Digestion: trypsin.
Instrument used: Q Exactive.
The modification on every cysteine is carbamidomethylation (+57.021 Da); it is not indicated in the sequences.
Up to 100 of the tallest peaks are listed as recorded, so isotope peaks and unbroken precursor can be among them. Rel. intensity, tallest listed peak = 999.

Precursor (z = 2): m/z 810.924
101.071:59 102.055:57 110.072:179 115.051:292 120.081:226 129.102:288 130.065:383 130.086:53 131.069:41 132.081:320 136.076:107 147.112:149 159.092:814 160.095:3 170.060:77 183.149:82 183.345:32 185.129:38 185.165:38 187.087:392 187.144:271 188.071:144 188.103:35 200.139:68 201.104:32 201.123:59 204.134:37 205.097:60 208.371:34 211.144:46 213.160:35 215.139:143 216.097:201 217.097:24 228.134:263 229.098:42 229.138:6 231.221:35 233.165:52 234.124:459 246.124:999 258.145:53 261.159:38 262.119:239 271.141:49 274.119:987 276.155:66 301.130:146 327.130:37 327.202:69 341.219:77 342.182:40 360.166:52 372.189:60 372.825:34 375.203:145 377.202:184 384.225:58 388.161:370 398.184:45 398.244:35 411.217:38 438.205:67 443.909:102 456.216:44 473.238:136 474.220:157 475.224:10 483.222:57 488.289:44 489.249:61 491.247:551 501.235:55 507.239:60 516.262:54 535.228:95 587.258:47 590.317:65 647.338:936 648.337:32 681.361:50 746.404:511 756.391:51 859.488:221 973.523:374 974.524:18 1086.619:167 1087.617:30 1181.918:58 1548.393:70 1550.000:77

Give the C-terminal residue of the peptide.
Residue: lysine (K).

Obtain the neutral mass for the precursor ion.
1619.833 Da, which is the difference m/z − 1.00728 multiplied by 2.

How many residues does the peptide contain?
14 residues long.

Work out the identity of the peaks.
mz,ion
147.112,y1 +K
276.155,y2 +E
377.202,y3 +T
491.247,y4 +N
590.317,y5 +V
647.338,y6 +G
746.404,y7 +V
859.488,y8 +L
973.523,y9 +N
1086.619,y10 +L
274.119,b2 +SW
388.161,b3 +N
535.228,b4 +F
129.102,y1-H2O
130.086,y1-NH3
258.145,y2-H2O
473.238,y4-H2O
474.220,y4-NH3
246.124,a2
360.166,a3
185.165,int. LV-CO
188.103,int. NT-CO
200.139,int. LN-CO
213.160,int. LV
216.097,int. NT
228.134,int. LN
233.165,int. FL-CO
234.124,int. NF-CO
261.159,int. FL
262.119,int. NF
271.141,int. GVN
301.130,int. WN
327.202,int. NLV
341.219,int. LNL
372.189,int. GVNT
375.203,int. NFL
384.225,int. NLVG
488.289,int. FLNL
489.249,int. NFLN
102.055,immonium E
120.081,immonium F
159.092,immonium W
160.095,immonium W iso1
229.138,int. LN iso1
475.224,y4-NH3 iso1
648.337,y6 iso1
974.524,y9 iso1
1087.617,y10 iso1

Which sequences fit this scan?
SWNFLNLVGVNTEK
ID confidence: 99%